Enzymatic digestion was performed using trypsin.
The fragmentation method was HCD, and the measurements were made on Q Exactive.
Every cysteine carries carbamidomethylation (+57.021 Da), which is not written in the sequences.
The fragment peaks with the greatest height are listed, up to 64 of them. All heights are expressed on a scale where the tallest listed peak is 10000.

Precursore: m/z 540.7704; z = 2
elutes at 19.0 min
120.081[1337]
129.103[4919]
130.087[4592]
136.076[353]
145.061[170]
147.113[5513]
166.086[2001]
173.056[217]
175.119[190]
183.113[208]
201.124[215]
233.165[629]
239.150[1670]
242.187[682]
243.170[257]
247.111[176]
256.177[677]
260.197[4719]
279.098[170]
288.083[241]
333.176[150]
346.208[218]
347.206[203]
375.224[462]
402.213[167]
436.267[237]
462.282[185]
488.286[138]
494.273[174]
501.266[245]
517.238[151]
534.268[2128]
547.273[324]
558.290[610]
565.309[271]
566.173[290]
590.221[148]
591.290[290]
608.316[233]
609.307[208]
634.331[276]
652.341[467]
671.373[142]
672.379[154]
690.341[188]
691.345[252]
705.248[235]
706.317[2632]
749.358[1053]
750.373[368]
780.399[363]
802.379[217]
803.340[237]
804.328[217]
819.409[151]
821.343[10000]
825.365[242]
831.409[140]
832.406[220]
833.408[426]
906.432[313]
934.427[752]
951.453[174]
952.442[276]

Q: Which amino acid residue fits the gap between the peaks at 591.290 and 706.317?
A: The spacing comes out at 115.027. That corresponds to aspartate (D), residue mass 115.027.

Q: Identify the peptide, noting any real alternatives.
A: VRYDGDDLK - 0.99

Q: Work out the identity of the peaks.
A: 129.10: y1-H2O+; 130.09: y1-NH3+; 136.08: immonium Y; 145.06: int DG-CO; 147.11: y1+; 173.06: int DG; 239.15: b2-NH3+; 242.19: y2-H2O+; 243.17: y2-NH3+; 256.18: b2+; 260.20: y2+; 279.10: int YD; 288.08: int DGD; 375.22: y3+; 402.21: b3-NH3+; 517.24: b4-NH3+; 534.27: b4+; 547.27: y5+; 591.29: b5+; 706.32: b6+; 803.34: b7-H2O+; 821.34: b7+; 825.37: y7+; 906.43: a8+; 934.43: b8+

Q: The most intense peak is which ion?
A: m/z 821.343 is identified as b7+, representing the first 7 residues (VRYDGDD), charge 1+.